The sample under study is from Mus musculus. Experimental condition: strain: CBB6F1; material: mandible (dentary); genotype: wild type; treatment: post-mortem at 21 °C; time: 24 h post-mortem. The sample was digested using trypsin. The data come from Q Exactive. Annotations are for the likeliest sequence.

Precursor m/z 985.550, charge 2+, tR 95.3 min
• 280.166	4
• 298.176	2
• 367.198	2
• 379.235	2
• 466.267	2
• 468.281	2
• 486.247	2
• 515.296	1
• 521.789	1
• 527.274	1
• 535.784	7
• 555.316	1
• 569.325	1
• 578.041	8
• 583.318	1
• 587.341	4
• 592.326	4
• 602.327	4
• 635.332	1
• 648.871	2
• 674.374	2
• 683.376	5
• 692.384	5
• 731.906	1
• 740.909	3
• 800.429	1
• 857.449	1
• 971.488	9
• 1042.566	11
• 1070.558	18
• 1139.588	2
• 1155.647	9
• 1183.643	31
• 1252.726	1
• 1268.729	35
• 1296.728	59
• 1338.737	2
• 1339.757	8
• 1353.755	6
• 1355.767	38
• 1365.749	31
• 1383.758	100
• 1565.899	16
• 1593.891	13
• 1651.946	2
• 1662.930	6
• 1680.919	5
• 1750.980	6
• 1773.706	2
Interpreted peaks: int. LSP-H2O at 280.166 | int. LSP at 298.176 | int. PLSVA at 468.281 | b10++ at 486.247 | b5 at 515.296 | b11-NH3++ at 527.274 | b11++ at 535.784 | y6-H2O at 569.325 | b12-H2O++ at 583.318 | y6 at 587.341 | b12++ at 592.326 | b6 at 602.327 | b13++ at 648.871 | y7 at 674.374 | b14-H2O++ at 683.376 | b14++ at 692.384 | b15-H2O++ at 731.906 | b15++ at 740.909 | b8 at 800.429 | b9 at 857.449 | b10 at 971.488 | a11 at 1042.566 | b11 at 1070.558 | a12 at 1155.647 | b12 at 1183.643 | a13 at 1268.729 | b13 at 1296.728 | a14 at 1355.767 | b14-H2O at 1365.749 | b14 at 1383.758 | a16 at 1565.899 | b16 at 1593.891 | b17-H2O at 1662.930 | b17 at 1680.919
Sequence: LRSSASPTGNVLLSPLSVAT
Match confidence: 99%
Alternatives: n/a
PTMs: none
Calculated monoisotopic mass: 1969.0844 Da
Protein: Pigment epithelium-derived factor (Serpinf1, P97298)
Organism: Mus musculus
Peptide ends: one end was not made by the enzyme